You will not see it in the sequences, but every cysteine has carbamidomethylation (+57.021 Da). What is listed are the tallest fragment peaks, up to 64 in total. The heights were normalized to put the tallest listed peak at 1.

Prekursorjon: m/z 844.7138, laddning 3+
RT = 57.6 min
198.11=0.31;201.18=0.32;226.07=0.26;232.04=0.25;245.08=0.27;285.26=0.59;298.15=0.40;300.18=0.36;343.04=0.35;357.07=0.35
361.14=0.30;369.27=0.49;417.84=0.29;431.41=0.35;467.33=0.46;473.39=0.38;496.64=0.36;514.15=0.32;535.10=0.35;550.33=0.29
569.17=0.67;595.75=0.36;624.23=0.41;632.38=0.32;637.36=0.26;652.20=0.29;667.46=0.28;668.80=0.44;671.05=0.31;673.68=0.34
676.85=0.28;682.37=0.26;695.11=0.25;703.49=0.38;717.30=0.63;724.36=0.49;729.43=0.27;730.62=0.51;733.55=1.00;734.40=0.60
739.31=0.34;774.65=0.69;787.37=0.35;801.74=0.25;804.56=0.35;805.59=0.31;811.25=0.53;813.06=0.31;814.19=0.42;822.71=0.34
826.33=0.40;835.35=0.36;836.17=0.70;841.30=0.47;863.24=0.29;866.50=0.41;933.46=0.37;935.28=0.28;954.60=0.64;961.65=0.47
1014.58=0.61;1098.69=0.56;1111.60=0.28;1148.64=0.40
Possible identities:
1. (carb)-FRENGSAGASQVEAAPEAPASEENA (35%)
Fragment ions: b9++ at 467.33 | b12++ at 624.23 | y7 at 717.30 | b14++ at 724.36 | b9 at 933.46 | y10 at 1014.58 | b11 at 1148.64

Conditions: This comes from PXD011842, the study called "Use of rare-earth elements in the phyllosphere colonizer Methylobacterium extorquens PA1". Sample origin: Methylorubrum extorquens PA1. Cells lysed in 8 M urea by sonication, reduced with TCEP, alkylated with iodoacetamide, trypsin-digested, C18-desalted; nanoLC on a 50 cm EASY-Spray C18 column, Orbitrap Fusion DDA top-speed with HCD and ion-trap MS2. Sample details: strain: PA1; material: bacterial cells. Proteolysis: trypsin. Precursors were fragmented using HCD; instrument: Orbitrap Fusion. Expect fragment mass errors of up to 0.5 m/z.